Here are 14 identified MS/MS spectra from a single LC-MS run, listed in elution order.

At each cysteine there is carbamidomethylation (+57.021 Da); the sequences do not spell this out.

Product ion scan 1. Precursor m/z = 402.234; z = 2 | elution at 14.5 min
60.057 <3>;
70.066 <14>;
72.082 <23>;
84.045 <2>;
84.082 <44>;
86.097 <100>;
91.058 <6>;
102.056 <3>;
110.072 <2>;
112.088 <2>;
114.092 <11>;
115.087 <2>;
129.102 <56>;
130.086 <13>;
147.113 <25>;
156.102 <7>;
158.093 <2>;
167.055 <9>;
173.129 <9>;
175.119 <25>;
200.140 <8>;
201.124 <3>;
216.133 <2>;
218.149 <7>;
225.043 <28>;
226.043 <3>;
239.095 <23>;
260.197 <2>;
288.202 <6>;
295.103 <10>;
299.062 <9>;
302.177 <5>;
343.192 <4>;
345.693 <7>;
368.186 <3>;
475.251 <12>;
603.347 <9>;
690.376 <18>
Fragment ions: 147.113 -> y(1) +K, 218.149 -> y(2) +A, 475.251 -> y(4) +EQ, 603.347 -> y(5) +K, 302.177 -> y(5)^2, 690.376 -> y(6) +S, 345.693 -> y(6)^2, 201.124 -> b(2) +LS, 129.102 -> y(1)-H2O, 130.086 -> y(1)-NH3, 200.140 -> y(2)-H2O, 173.129 -> a(2), 216.133 -> internal-SK, 84.045 -> Imm-E-H2O, 84.082 -> Imm-K-NH3, 86.097 -> Imm-L/I, 102.056 -> Imm-E
Rank 1: LSKEQAK
Chance of being right: 99%
Formula: C34H62N10O12; Bonds covered: 5 of 6; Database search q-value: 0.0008; Protein match: cysteine--tRNA ligase (LMXM_12_0250, E9ANV2); Protein's organism: Leishmania mexicana; Measured neutral mass: 802.453 Da

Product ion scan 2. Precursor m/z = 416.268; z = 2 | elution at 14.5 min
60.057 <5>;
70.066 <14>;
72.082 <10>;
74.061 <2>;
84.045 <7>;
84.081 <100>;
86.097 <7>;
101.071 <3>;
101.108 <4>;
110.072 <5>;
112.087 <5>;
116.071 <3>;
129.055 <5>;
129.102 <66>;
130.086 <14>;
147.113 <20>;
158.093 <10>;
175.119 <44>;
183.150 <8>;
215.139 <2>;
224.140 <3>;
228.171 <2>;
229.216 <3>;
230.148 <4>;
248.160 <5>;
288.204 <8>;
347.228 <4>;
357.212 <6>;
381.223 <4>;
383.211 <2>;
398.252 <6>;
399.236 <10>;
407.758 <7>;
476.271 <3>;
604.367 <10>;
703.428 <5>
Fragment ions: 147.113 -> y(1) +K, 248.160 -> y(2) +T, 347.228 -> y(3) +V, 476.271 -> y(4) +E, 604.367 -> y(5) +K, 703.428 -> y(6) +V, 228.171 -> b(2) +KV, 129.102 -> y(1)-H2O, 130.086 -> y(1)-NH3, 230.148 -> y(2)-H2O, 101.108 -> a(1), 407.758 -> parent-NH3^2, 357.212 -> internal-VKE, 72.082 -> Imm-V, 74.061 -> Imm-T, 84.045 -> Imm-E-H2O, 84.081 -> Imm-K-NH3
Rank 1: KVKEVTK
Chance of being right: 99%
Formula: C37H70N10O11; Bonds covered: 6 of 6; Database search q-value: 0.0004; Protein match: Heat shock protein 83-1 (LMXM_32_0312, E9B3L2); Protein's organism: Leishmania mexicana; Measured neutral mass: 830.521 Da

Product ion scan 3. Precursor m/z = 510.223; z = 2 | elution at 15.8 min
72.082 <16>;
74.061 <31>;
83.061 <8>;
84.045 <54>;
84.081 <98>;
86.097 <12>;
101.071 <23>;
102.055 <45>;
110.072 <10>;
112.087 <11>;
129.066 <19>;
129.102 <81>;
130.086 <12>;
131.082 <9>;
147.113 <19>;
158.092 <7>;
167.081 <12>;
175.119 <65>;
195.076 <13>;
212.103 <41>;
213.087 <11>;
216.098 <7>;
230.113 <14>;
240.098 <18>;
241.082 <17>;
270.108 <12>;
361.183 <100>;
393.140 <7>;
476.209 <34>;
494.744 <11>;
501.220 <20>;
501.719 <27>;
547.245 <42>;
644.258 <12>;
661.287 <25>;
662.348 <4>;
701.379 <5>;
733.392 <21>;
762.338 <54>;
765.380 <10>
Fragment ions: 175.119 -> y(1) +R, 361.183 -> y(3) +GE, 476.209 -> y(4) +D, 547.245 -> y(5) +A, 661.287 -> y(6) +N, 762.338 -> y(7) +T, 158.092 -> y(1)-NH3, 644.258 -> y(6)-NH3, 240.098 -> b(2)-H2O, 241.082 -> b(2)-NH3, 101.071 -> a(1), 230.113 -> a(2), 501.220 -> parent-H2O^2, 216.098 -> internal-TN, 74.061 -> Imm-T, 84.045 -> Imm-E-H2O, 102.055 -> Imm-E, 112.087 -> Imm-R-NH3
Rank 1: QETNADGER
Chance of being right: 99%
Formula: C38H62N14O19; Bonds covered: 6 of 8; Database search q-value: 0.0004; Protein match: Elongation factor 2 (LMXM_36_0180, E9ASD6); Protein's organism: Leishmania mexicana; Measured neutral mass: 1018.431 Da

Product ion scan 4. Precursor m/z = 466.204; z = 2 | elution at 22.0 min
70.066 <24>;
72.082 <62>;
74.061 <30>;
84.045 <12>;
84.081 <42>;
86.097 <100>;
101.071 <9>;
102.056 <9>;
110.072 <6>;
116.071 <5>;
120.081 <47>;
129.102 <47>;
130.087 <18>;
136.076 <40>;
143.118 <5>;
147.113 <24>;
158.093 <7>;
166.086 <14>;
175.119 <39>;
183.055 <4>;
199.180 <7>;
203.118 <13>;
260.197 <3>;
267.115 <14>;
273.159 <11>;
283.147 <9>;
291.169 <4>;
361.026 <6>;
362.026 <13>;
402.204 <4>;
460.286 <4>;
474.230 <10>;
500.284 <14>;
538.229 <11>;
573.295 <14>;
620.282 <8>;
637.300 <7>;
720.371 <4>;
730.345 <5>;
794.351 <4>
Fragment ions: 175.119 -> y(1) +R, 538.229 -> y(4) +TM(ox)D, 637.300 -> y(5) +V, 158.093 -> y(1)-NH3, 474.230 -> y(4)-CH4SO, 573.295 -> y(5)-CH4SO, 620.282 -> y(5)-NH3, 720.371 -> y(6)-CH4SO, 267.115 -> a(2), 72.082 -> Imm-V, 74.061 -> Imm-T, 120.081 -> Imm-F
Rank 1: M(ox)FVTM(ox)DR
Chance of being right: 95%
Formula: C38H62N10O13S2; Bonds covered: 3 of 6; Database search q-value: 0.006; Protein match: phosphoglycerate mutase (2,3-diphosphoglycerate-independent) (LMXM_36_6650, E9AUA1); Protein's organism: Leishmania mexicana; Measured neutral mass: 930.393 Da

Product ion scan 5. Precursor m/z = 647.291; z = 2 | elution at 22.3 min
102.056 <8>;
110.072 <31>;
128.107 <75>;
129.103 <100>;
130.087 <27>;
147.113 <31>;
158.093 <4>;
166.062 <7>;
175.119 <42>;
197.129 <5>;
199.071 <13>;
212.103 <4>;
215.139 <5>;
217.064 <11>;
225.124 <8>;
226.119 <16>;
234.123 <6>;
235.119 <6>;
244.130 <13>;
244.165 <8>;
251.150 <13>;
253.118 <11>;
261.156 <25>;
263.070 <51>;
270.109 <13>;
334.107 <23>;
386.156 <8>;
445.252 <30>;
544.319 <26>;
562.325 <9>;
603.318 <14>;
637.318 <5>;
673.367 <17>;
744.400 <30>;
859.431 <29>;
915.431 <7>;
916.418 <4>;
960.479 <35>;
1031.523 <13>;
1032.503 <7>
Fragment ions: 175.119 -> y(1) +R, 445.252 -> y(5), 544.319 -> y(6) +V, 673.367 -> y(7) +E, 744.400 -> y(8) +A, 859.431 -> y(9) +D, 960.479 -> y(10) +T, 1031.523 -> y(11) +A, 263.070 -> b(2) +M(ox)D, 334.107 -> b(3) +A, 158.093 -> y(1)-NH3, 199.071 -> b(2)-CH4SO, 270.109 -> b(3)-CH4SO, 102.056 -> Imm-E
Rank 1: M(ox)DATDAEVGAAAR
Chance of being right: 99%
Formula: C50H84N16O22S; Bonds covered: 8 of 12; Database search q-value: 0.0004; Protein match: ABC transporter (LMXM_31_3080, E9B392); Protein's organism: Leishmania mexicana; Measured neutral mass: 1292.567 Da

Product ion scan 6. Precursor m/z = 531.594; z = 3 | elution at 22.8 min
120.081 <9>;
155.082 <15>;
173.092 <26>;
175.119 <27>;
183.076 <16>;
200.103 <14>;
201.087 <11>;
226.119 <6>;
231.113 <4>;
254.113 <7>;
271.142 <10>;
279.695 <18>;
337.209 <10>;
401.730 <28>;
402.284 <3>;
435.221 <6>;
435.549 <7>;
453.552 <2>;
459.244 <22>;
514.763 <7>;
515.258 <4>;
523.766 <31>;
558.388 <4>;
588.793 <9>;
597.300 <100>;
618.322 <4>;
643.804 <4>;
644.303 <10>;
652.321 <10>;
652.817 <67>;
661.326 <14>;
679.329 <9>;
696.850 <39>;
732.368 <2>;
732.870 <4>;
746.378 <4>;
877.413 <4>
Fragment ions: 175.119 -> y(1) +R, 402.284 -> y(3) +KV, 558.388 -> y(4) +R, 279.695 -> y(4)^2, 337.209 -> y(5)^2 +D, 401.730 -> y(6)^2 +E, 459.244 -> y(7)^2 +D, 523.766 -> y(8)^2 +E, 597.300 -> y(9)^2 +F, 661.326 -> y(10)^2 +Q, 696.850 -> y(11)^2 +A, 732.368 -> y(12)^2 +A, 201.087 -> b(2) +EA, 514.763 -> y(8)-H2O^2, 515.258 -> y(8)-NH3^2, 588.793 -> y(9)-NH3^2, 652.321 -> y(10)-H2O^2, 652.817 -> y(10)-NH3^2, 183.076 -> b(2)-H2O, 254.113 -> b(3)-H2O, 173.092 -> a(2), 200.103 -> internal-AQ, 271.142 -> internal-AAQ, 120.081 -> Imm-F
Rank 1: EAAQFEDEDRKVR
Chance of being right: 99%
Formula: C66H105N21O25; Bonds covered: 11 of 12; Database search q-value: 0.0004; Protein match: Glucose-regulated protein 78 (LMXM_28_1200, E9AZT9); Protein's organism: Leishmania mexicana; Measured neutral mass: 1591.760 Da

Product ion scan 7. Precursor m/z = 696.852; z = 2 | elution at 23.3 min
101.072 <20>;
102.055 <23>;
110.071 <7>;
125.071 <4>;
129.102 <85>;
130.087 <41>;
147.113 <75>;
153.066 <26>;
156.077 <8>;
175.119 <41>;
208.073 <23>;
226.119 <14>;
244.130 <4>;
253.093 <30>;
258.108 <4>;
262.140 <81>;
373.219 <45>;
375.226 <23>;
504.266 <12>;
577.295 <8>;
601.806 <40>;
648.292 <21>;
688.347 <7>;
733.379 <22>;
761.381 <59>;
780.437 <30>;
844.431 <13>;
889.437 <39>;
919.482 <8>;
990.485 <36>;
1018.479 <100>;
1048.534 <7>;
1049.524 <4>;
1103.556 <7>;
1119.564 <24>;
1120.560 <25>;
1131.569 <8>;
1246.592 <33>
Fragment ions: 147.113 -> y(1) +K, 262.140 -> y(2) +D, 375.226 -> y(3) +I, 504.266 -> y(4) +E, 648.292 -> b(6), 761.381 -> b(7) +I, 889.437 -> b(8) +Q, 1018.479 -> b(9) +E, 1131.569 -> b(10) +I, 1246.592 -> b(11) +D, 129.102 -> y(1)-H2O, 130.087 -> y(1)-NH3, 244.130 -> y(2)-H2O, 733.379 -> a(7), 990.485 -> a(9), 688.347 -> parent-NH3^2, 258.108 -> internal-QE, 101.072 -> Imm-Q, 102.055 -> Imm-E
Rank 1: STRDTSIQEIDK
Chance of being right: 99%
Formula: C56H97N17O24; Bonds covered: 6 of 11; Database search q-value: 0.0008; Protein match: Glyceraldehyde-3-phosphate dehydrogenase (LMXM_29_2980, E9B170); Protein's organism: Leishmania mexicana; Measured neutral mass: 1391.689 Da

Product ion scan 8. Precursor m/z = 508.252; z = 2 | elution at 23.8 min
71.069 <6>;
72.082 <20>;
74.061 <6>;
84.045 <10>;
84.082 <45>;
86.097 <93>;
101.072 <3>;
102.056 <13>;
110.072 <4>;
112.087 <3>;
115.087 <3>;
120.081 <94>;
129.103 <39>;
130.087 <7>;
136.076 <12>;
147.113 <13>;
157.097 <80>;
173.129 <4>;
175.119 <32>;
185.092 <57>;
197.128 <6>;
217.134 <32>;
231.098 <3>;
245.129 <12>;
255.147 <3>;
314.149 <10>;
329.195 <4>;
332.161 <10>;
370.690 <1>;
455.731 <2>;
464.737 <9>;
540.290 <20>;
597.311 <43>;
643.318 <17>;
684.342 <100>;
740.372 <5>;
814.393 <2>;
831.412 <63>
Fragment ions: 175.119 -> y(1) +R, 329.195 -> y(3) +GP, 540.290 -> y(5) +PN, 597.311 -> y(6) +G, 684.342 -> y(7) +S, 831.412 -> y(8) +F, 464.737 -> y(9)^2 +P, 185.092 -> b(2) +SP, 332.161 -> b(3) +F, 255.147 -> y(2)-NH3, 814.393 -> y(8)-NH3, 455.731 -> y(9)-H2O^2, 314.149 -> b(3)-H2O, 157.097 -> a(2), 217.134 -> internal-PF-CO, 245.129 -> internal-PF, 112.087 -> Imm-R-NH3, 120.081 -> Imm-F
Rank 1: SPFSGPNGPR
Chance of being right: 99%
Formula: C44H66N14O14; Bonds covered: 7 of 9; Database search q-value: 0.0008; Protein match: Choline transporter-like protein (LMXM_36_2210, E9ASZ8); Protein's organism: Leishmania mexicana; Measured neutral mass: 1014.489 Da

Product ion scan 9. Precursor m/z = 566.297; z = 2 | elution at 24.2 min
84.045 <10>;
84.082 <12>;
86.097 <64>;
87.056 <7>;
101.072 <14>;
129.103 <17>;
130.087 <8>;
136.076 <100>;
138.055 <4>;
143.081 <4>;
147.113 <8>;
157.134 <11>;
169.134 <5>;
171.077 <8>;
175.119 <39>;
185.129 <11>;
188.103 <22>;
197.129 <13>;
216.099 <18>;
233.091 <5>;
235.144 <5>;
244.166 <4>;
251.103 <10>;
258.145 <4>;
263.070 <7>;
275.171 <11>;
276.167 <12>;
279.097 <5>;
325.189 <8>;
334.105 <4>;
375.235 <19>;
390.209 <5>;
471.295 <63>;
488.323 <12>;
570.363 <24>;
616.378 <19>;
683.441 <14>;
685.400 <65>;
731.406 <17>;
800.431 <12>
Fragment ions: 175.119 -> y(1) +R, 276.167 -> y(2) +T, 390.209 -> y(3) +N, 685.400 -> y(6) +PVV, 800.431 -> y(7) +D, 185.129 -> b(2) +LA, 157.134 -> a(2), 334.105 -> internal-AM(ox)D, 86.097 -> Imm-L/I, 87.056 -> Imm-N
Rank 1: LAM(ox)DPVVNTR
Chance of being right: 99%
Formula: C47H82N14O16S; Bonds covered: 6 of 9; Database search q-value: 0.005; Protein match: Phosphatase 2A Regulatory Subunit A helical domain-containing protein (LMXM_18_0700, E9ARK4); Protein's organism: Leishmania mexicana; Measured neutral mass: 1130.579 Da

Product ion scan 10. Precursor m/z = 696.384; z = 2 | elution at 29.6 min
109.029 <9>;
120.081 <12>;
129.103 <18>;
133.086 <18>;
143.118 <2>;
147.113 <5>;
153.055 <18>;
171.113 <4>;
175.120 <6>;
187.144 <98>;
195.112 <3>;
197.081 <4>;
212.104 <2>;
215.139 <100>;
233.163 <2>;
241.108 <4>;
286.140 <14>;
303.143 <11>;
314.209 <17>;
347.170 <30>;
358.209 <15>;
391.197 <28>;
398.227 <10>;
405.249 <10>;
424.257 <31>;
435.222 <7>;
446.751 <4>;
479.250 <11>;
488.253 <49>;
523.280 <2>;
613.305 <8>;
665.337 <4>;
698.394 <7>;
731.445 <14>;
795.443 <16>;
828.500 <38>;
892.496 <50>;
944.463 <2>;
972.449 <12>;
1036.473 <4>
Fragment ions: 147.113 -> y(1) +K, 391.197 -> y(3) +PM(ox), 488.253 -> y(4) +P, 698.394 -> y(6) +PL, 795.443 -> y(7) +P, 398.227 -> y(7)^2, 892.496 -> y(8) +P, 446.751 -> y(8)^2, 215.139 -> b(2) +TL, 314.209 -> b(3) +V, 129.103 -> y(1)-H2O, 424.257 -> y(4)-CH4SO, 731.445 -> y(7)-CH4SO, 828.500 -> y(8)-CH4SO, 187.144 -> a(2), 143.118 -> internal-VA-CO, 171.113 -> internal-VA, 195.112 -> internal-PP, 286.140 -> internal-VAD, 405.249 -> internal-PPPL
Rank 1: TLVADPPPLPPM(ox)K
Chance of being right: 99%
Formula: C64H106N14O18S; Bonds covered: 8 of 12; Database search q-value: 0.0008; Measured neutral mass: 1390.753 Da

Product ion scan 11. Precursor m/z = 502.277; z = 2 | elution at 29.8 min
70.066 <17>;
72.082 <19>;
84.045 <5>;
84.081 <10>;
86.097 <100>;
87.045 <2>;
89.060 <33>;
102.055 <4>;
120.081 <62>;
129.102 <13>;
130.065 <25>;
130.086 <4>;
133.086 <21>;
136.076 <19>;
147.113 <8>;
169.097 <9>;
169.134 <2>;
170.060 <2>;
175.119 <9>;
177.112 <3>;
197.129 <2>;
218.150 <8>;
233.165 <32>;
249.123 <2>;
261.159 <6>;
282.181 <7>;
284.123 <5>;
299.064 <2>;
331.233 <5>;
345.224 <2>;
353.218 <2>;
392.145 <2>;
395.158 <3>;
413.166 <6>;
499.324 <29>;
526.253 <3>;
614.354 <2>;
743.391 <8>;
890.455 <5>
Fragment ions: 147.113 -> y(1) +K, 218.150 -> y(2) +A, 331.233 -> y(3) +I, 499.324 -> y(5) +PA, 614.354 -> y(6) +D, 743.391 -> y(7) +E, 890.455 -> y(8) +F, 261.159 -> b(2) +LF, 129.102 -> y(1)-H2O, 130.086 -> y(1)-NH3, 233.165 -> a(2), 169.097 -> internal-PA, 282.181 -> internal-PAI, 284.123 -> internal-DPA, 353.218 -> internal-PAIA, 392.145 -> internal-FED, 413.166 -> internal-EDPA, 70.066 -> Imm-P, 84.045 -> Imm-E-H2O, 84.081 -> Imm-K-NH3, 86.097 -> Imm-L/I, 102.055 -> Imm-E, 120.081 -> Imm-F
Rank 1: LFEDPAIAK
Chance of being right: 99%
Formula: C47H74N10O14; Bonds covered: 7 of 8; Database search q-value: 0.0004; Protein match: Acetyl-CoA carboxylase (LMXM_30_2970, E9B297); Protein's organism: Leishmania mexicana; Measured neutral mass: 1002.539 Da

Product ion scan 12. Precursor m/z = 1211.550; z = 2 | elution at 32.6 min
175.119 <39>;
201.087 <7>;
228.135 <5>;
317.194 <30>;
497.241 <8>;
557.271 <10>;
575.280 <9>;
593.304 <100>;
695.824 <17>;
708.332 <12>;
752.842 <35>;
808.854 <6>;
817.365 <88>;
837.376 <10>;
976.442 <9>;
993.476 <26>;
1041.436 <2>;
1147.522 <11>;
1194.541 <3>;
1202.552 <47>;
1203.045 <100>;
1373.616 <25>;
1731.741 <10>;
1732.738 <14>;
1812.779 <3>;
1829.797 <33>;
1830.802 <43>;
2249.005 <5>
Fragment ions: 175.119 -> y(1) +R, 317.194 -> y(3) +AA, 593.304 -> y(5) +FE, 708.332 -> y(6) +D, 837.376 -> y(7) +E, 993.476 -> y(8) +R, 695.824 -> y(12)^2, 752.842 -> y(13)^2 +N, 817.365 -> y(14)^2 +E, 201.087 -> b(2) +EA, 575.280 -> b(5) +LNF, 1829.797 -> b(16), 976.442 -> y(8)-NH3, 1373.616 -> y(12)-NH3, 808.854 -> y(14)-NH3^2, 1830.802 -> y(16)-NH3, 557.271 -> b(5)-H2O, 1812.779 -> b(16)-NH3, 1202.552 -> parent-H2O^2, 1203.045 -> parent-NH3^2, 228.135 -> internal-LN
Rank 1: EALNFVDENPNADREDFEAAR
Chance of being right: 99%
Formula: C102H152N30O39; Bonds covered: 11 of 20; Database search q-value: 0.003; Protein match: Glucose-regulated protein 78 (LMXM_28_1200, E9AZT9); Protein's organism: Leishmania mexicana; Measured neutral mass: 2421.085 Da

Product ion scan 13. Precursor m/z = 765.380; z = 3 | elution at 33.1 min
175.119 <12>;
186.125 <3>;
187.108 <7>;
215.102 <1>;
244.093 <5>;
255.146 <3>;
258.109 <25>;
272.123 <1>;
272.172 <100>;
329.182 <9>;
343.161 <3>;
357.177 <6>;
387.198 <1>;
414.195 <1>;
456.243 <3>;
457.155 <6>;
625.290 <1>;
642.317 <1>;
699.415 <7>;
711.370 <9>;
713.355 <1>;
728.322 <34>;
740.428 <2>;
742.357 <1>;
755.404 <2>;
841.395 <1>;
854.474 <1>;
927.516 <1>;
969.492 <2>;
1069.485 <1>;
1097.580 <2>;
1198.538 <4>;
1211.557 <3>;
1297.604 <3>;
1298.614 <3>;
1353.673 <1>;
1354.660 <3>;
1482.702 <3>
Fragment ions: 175.119 -> y(1) +R, 272.172 -> y(2) +P, 387.198 -> y(3) +D, 728.322 -> y(6) +PED, 841.395 -> y(7) +I, 1069.485 -> y(9) +NN, 1198.538 -> y(10) +E, 1297.604 -> y(11) +V, 1482.702 -> y(13) +GK, 969.492 -> y(18)^2, 258.109 -> b(3) +AAD, 357.177 -> b(4) +V, 414.195 -> b(5) +G, 713.355 -> b(8) +ADL, 255.146 -> y(2)-NH3, 329.182 -> a(4), 186.125 -> internal-GK, 187.108 -> internal-DV-CO, 215.102 -> internal-DV, 244.093 -> internal-EN, 272.123 -> internal-DVG, 343.161 -> internal-VEN, 457.155 -> internal-PEDD, 1298.614 -> y(11) M+1
Rank 1: AADVGADLVGKVENNIPEDDPR
Chance of being right: 99%
Formula: C96H156N28O37; Bonds covered: 13 of 21; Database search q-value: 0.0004; Protein match: H(+)-exporting diphosphatase (LMXM_30_1220, E9B1S0); Protein's organism: Leishmania mexicana; Measured neutral mass: 2293.118 Da

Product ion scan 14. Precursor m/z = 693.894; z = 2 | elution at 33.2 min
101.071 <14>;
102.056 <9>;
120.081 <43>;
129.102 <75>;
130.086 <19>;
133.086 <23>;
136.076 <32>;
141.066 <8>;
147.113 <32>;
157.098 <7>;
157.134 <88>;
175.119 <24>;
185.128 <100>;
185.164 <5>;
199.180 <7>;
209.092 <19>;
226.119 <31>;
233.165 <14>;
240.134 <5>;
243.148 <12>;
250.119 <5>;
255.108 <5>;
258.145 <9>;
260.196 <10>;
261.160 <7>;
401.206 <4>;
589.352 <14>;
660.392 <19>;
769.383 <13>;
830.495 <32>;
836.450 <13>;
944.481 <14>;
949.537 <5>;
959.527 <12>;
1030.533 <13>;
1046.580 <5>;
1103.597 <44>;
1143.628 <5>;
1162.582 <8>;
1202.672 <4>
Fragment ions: 147.113 -> y(1) +K, 260.196 -> y(2) +I, 589.352 -> y(5) +TEV, 660.392 -> y(6) +A, 830.495 -> y(8) +GL, 959.527 -> y(9) +E, 1046.580 -> y(10) +S, 1103.597 -> y(11) +G, 1202.672 -> y(12) +V, 185.128 -> b(2) +AL, 129.102 -> y(1)-H2O, 130.086 -> y(1)-NH3, 157.134 -> a(2), 157.098 -> internal-VG, 401.206 -> internal-ATEV, 102.056 -> Imm-E
Rank 1: ALVGSEGLATEVIK
Chance of being right: 99%
Formula: C61H107N15O21; Bonds covered: 9 of 13; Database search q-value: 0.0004; Protein match: Uncharacterized protein (LMXM_10_0130, E9AN19); Protein's organism: Leishmania mexicana; Measured neutral mass: 1385.773 Da

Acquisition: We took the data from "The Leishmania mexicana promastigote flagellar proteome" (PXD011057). The sample was sourced from Leishmania mexicana MHOM/GT/2001/U1103. Sample conditions: run type: fraction series; time: promastigote stage; material: deflagellated cell bodies; extract: detergent-soluble (1% octylglucoside supernatant); fraction: gel slice 3. The protease here was trypsin. Run on Q Exactive.